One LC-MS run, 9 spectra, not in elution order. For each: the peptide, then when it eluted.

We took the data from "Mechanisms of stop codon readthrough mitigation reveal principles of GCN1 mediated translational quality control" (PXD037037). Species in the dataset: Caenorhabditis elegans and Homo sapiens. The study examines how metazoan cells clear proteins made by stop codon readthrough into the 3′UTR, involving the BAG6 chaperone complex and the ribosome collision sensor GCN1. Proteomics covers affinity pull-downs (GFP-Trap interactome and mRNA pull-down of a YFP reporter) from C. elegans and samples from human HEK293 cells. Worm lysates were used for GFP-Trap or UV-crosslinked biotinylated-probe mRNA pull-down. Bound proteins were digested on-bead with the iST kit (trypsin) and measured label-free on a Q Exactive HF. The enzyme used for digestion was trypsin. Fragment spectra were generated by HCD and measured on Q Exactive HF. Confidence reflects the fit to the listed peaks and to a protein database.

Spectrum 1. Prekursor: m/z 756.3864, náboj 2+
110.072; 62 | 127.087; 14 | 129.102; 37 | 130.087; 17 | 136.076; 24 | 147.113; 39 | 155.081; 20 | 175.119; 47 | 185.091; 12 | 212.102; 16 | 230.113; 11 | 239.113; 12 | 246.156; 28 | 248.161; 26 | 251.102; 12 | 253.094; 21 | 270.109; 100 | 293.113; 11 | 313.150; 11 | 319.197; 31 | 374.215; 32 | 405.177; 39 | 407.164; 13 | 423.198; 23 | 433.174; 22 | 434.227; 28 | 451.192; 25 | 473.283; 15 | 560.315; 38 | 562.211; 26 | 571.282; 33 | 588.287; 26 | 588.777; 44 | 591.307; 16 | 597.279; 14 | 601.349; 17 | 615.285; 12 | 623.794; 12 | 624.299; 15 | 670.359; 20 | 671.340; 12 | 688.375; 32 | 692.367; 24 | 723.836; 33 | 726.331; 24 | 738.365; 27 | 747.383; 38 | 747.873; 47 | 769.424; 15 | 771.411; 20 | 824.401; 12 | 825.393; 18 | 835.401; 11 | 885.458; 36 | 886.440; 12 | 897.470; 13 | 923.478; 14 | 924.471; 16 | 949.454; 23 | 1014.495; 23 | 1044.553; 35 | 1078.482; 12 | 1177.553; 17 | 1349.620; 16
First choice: QTTHFQVVHDATK (99%)
Fragment ions:
110.072 → H immonium
129.102 → y1-H2O
130.087 → y1-NH3
147.113 → y1
212.102 → b2-H2O
230.113 → b2
239.113 → int(TH)
248.161 → y2
253.094 → int(HD)
313.150 → b3-H2O
319.197 → y3
423.198 → int(VHDA)
434.227 → y4
451.192 → b4-NH3
571.282 → y5
588.287 → b10-H2O++
588.777 → b10-NH3++
591.307 → y10++
597.279 → b10++
615.285 → b5
623.794 → b11-H2O++
624.299 → b11-NH3++
670.359 → y6
692.367 → y12++
726.331 → b6-NH3
747.383 → precursor-H2O++
747.873 → precursor-NH3++
769.424 → y7
824.401 → b7-H2O
825.393 → b7-NH3
897.470 → y8
923.478 → b8-H2O
924.471 → b8-NH3
1044.553 → y9
Eluted at 31.0 min

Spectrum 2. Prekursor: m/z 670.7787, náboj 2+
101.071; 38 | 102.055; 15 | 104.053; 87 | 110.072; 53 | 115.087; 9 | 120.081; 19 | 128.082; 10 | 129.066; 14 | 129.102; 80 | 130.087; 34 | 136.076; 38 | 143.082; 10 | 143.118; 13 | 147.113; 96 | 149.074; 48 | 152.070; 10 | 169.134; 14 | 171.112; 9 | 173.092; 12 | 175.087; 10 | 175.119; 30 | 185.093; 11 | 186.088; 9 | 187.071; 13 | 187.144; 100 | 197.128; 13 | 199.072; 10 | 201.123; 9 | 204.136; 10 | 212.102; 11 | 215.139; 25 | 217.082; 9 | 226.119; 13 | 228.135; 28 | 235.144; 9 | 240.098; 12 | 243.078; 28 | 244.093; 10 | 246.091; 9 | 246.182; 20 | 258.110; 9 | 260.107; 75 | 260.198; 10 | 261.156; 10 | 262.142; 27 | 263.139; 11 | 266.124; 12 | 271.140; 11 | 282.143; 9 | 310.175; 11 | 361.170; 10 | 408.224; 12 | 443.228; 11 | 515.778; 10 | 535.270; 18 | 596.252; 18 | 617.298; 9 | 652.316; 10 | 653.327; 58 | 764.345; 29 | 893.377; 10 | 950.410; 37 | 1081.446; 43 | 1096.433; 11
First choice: MQMGEGGDSSVDK (99%)
Fragment ions:
101.071 → Q immonium
102.055 → E immonium
104.053 → M immonium
129.102 → y1-H2O
130.087 → y1-NH3
147.113 → y1
243.078 → b2-NH3
244.093 → int(GEG)
260.107 → b2
262.142 → y2
535.270 → y5
596.252 → y12-H2O++
764.345 → y8
893.377 → y9
950.410 → y10
1081.446 → y11
Eluted at 32.8 min

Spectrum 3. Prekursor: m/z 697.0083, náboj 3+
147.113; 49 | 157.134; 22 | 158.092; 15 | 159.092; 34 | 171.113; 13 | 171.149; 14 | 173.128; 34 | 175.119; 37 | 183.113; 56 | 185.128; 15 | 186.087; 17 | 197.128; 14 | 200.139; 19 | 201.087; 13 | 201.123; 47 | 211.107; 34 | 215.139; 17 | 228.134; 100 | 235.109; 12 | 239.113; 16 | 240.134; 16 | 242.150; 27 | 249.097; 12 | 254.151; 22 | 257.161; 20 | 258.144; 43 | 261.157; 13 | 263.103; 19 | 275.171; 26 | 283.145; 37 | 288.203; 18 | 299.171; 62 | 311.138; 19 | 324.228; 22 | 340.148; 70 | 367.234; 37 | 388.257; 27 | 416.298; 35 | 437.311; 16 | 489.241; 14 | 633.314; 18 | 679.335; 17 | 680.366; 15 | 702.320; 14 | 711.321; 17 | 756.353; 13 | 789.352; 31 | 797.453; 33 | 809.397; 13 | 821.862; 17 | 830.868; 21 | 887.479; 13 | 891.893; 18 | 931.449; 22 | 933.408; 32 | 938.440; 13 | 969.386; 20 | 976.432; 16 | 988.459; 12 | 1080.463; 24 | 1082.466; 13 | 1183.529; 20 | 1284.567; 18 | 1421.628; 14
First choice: LNAIQQHTNMEEYELQK (99%)
Fragment ions:
147.113 → y1
200.139 → a2
211.107 → b2-NH3
228.134 → b2
257.161 → y2-H2O
258.144 → y2-NH3
275.171 → y2
299.171 → b3
388.257 → y3
680.366 → y5
702.320 → y11-H2O++
711.321 → y11++
809.397 → y6
830.868 → y13-NH3++
931.449 → y15++
938.440 → y7
988.459 → y16++
1183.529 → y9
1284.567 → y10
1421.628 → y11
Eluted at 80.2 min

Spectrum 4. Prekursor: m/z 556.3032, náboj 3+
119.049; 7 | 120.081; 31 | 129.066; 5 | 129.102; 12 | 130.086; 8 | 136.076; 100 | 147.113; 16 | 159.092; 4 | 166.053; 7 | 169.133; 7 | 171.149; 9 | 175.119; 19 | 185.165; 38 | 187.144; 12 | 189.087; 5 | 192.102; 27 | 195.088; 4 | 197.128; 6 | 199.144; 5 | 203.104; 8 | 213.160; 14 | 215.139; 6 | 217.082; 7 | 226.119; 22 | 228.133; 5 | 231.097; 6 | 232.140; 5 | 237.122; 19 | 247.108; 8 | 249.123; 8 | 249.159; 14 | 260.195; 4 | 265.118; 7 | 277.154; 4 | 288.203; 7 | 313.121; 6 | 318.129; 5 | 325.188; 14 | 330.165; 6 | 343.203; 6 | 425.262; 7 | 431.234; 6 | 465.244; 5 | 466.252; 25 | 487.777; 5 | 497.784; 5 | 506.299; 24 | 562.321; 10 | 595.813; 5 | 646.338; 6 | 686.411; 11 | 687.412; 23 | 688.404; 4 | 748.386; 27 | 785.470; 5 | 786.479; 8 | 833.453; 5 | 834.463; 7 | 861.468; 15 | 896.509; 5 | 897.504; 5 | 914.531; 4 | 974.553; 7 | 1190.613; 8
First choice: VLYTSELLGEHHIR (99%)
Fragment ions:
136.076 → Y immonium
175.119 → y1
185.165 → a2
213.160 → b2
288.203 → y2
318.129 → int(TSE)
330.165 → int(SEL)
425.262 → y3
431.234 → y7++
487.777 → y8++
562.321 → y4
595.813 → y10++
646.338 → y11++
748.386 → y6
861.468 → y7
974.553 → y8
1190.613 → y10
Eluted at 88.6 min

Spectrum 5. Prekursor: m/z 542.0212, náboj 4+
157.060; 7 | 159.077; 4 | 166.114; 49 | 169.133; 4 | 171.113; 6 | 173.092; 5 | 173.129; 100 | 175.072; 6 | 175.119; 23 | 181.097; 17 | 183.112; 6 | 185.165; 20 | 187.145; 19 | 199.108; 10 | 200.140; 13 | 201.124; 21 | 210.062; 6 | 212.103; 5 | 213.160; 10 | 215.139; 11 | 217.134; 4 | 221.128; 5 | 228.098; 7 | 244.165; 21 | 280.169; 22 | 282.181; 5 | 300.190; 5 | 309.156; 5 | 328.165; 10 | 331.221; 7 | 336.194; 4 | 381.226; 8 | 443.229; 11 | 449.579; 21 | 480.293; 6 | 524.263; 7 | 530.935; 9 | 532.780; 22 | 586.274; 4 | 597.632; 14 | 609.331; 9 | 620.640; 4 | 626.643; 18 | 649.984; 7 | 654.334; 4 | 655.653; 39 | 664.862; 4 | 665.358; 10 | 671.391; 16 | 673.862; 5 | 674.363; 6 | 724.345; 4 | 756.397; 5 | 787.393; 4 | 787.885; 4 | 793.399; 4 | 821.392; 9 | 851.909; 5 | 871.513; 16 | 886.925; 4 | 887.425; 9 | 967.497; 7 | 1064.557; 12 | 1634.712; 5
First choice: SLSSAEEDFRQLQDLDRR (99%)
Fragment ions:
157.060 → int(SS-H2O)
159.077 → int(SA)
166.114 → y2++
173.129 → a2
175.072 → int(SS)
175.119 → y1
183.112 → b2-H2O
201.124 → b2
280.169 → y4++
331.221 → y2
449.579 → y10+++
530.935 → y12+++
597.632 → y14+++
626.643 → y15+++
655.653 → y16+++
664.862 → y10-H2O++
665.358 → y10-NH3++
673.862 → y10++
674.363 → y5
787.393 → y12-NH3++
851.909 → b15-NH3++
887.425 → y14-NH3++
Eluted at 110.4 min

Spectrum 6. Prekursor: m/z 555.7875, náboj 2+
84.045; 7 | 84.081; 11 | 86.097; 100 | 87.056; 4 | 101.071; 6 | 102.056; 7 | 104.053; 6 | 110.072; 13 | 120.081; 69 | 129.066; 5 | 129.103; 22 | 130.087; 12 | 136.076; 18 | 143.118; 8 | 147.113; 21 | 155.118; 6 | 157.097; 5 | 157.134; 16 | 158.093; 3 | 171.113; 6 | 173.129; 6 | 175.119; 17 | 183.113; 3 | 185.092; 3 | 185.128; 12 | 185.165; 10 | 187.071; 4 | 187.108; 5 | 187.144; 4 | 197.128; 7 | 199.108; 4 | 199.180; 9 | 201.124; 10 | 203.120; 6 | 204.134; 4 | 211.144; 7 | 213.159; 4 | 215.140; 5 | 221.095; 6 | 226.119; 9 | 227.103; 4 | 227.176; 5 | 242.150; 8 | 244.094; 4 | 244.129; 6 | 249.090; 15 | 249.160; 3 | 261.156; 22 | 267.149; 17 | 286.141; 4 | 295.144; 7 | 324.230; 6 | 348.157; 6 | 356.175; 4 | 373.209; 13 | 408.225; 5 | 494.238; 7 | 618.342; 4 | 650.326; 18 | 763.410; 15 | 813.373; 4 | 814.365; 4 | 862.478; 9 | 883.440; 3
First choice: M(+15.99)TVLGVGFDR (98%)
Fragment ions:
86.097 → L/I immonium
104.053 → M immonium
120.081 → F immonium
129.103 → int(GV-CO)
143.118 → int(LG-CO)
157.097 → int(GV)
158.093 → y1-NH3
171.113 → int(LG)
173.129 → int(TV-CO)
175.119 → y1
183.113 → int(TV-H2O)
185.092 → b2-CH4SO
185.165 → int(VL-CO)
201.124 → int(TV)
213.159 → int(VL)
221.095 → a2
249.090 → b2
348.157 → b3
494.238 → y4
650.326 → y6
763.410 → y7
862.478 → y8
Eluted at 95.2 min

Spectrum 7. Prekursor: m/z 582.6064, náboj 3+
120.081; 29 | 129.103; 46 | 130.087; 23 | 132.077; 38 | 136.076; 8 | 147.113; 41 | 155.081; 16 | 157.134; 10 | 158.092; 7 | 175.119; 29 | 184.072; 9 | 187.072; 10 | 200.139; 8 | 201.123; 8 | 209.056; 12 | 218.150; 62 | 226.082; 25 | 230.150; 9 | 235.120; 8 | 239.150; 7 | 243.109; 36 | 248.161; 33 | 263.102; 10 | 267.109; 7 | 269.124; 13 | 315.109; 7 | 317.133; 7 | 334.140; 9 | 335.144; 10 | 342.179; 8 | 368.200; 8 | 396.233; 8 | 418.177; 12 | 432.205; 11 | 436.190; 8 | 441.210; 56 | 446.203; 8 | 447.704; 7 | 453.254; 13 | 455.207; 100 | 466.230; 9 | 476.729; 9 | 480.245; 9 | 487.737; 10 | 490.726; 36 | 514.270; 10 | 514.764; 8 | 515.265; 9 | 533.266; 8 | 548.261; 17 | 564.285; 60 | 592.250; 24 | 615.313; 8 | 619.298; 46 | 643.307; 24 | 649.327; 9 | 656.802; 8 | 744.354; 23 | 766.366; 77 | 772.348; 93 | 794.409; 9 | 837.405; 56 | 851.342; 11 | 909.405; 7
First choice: VREEEEHAFANMQR (99%)
Fragment ions:
120.081 → b2-NH3++
158.092 → y1-NH3
175.119 → y1
239.150 → b2-NH3
267.109 → int(EH)
446.203 → b7-H2O++
455.207 → b7++
487.737 → y8++
490.726 → b8++
548.261 → y4
615.313 → a5
619.298 → y5
643.307 → b5
656.802 → b11++
744.354 → a6
766.366 → y6
772.348 → b6
837.405 → y7
909.405 → b7
Eluted at 40.9 min

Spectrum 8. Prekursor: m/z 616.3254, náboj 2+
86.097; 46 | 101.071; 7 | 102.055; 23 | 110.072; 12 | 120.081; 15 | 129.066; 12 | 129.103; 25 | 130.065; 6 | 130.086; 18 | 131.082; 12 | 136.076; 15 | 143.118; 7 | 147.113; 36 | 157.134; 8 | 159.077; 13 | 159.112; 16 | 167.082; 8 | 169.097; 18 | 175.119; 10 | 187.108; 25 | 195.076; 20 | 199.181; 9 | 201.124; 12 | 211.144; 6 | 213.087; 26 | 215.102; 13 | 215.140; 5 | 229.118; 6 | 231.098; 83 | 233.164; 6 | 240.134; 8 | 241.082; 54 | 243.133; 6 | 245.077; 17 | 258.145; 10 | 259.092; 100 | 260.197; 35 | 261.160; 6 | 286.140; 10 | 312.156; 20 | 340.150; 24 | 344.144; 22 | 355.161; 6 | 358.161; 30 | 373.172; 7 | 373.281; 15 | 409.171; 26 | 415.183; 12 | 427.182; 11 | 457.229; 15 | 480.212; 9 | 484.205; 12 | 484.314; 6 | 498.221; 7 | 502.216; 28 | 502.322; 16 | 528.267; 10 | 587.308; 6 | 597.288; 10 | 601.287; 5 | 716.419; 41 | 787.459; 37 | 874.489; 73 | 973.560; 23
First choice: EEVSAVDEIIK (99%)
Fragment ions:
86.097 → L/I immonium
102.055 → a1
129.103 → y1-H2O
130.086 → y1-NH3
131.082 → int(SA-CO)
147.113 → y1
159.077 → int(SA)
159.112 → int(VS-CO)
169.097 → int(VS-H2O)
187.108 → int(VS)
201.124 → int(EV-CO)
215.102 → int(VD)
215.140 → int(EI-CO)
229.118 → int(EV)
231.098 → a2
240.134 → int(VSA-H2O)
241.082 → b2-H2O
243.133 → int(EI)
245.077 → int(DE)
258.145 → int(VSA)
259.092 → b2
260.197 → y2
286.140 → int(AVD)
340.150 → b3-H2O
344.144 → int(VDE)
358.161 → b3
373.172 → int(SAVD)
373.281 → y3
415.183 → int(AVDE)
427.182 → b4-H2O
457.229 → int(VDEI)
484.314 → y4-H2O
498.221 → b5-H2O
502.322 → y4
597.288 → b6-H2O
716.419 → y6
787.459 → y7
874.489 → y8
973.560 → y9
Eluted at 97.5 min

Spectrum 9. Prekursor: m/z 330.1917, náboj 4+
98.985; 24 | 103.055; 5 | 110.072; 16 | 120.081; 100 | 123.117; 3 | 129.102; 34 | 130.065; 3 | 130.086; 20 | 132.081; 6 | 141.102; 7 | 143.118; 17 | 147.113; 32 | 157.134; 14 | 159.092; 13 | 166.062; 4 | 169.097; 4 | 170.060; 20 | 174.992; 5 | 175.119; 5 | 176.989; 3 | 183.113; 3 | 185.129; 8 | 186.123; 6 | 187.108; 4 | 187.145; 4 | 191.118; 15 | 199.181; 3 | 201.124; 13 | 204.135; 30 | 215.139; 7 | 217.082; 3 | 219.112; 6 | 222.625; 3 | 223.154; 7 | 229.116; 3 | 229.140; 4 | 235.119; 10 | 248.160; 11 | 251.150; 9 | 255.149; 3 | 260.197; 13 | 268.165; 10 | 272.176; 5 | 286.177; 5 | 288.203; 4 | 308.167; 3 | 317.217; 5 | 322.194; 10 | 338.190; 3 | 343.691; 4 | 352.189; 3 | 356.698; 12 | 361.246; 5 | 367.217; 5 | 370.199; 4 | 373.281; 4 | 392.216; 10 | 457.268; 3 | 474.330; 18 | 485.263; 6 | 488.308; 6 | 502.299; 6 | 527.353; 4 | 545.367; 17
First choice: FAPHLHINAIGK (99%)
Fragment ions:
110.072 → H immonium
120.081 → F immonium
129.102 → y1-H2O
130.086 → y1-NH3
147.113 → y1
186.123 → y2-H2O
187.108 → y2-NH3
191.118 → a2
204.135 → y2
219.112 → b2
317.217 → y3
352.189 → b6++
367.217 → y10+++
485.263 → int(PHLH)
502.299 → y5
Eluted at 73.6 min